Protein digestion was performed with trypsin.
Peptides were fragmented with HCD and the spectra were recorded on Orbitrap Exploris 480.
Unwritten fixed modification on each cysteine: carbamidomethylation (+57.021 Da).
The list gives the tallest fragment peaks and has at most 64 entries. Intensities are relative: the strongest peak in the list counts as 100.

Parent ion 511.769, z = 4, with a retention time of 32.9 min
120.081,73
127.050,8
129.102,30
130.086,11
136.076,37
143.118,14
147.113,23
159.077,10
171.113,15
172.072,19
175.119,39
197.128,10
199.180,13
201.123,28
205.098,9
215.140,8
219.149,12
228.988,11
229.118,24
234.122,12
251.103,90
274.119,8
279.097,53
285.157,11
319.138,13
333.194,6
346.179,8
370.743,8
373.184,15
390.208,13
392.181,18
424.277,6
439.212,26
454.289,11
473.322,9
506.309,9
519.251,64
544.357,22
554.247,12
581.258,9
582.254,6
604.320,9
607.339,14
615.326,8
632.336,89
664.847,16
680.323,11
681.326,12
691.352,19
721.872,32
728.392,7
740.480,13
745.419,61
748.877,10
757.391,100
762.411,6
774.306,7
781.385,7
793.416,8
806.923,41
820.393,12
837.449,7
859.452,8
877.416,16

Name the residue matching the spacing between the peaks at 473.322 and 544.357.
Delta = 71.035; match: alanine (A) (residue mass 71.037).

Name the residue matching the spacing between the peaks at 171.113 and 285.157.
They sit 114.044 apart, and that matches asparagine (N) (residue mass 114.043).

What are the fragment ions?
175.119 = y1 +R, 473.322 = y4 +AVK, 544.357 = y5 +A, 740.480 = y7 +PV, 370.743 = y7²⁺, 506.309 = y9²⁺ +RD, 607.339 = y11²⁺ +SD, 664.847 = y12²⁺ +D, 721.872 = y13²⁺ +N, 757.391 = y14²⁺ +A, 806.923 = y15²⁺ +V, 171.113 = b2 +IG, 285.157 = b3 +N, 748.877 = y14-NH3²⁺, 143.118 = a2, 319.138 = int(GNF), 120.081 = immonium F

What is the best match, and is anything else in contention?
IGNFVANDSDRDPVAAVKR
P(correct): 0.99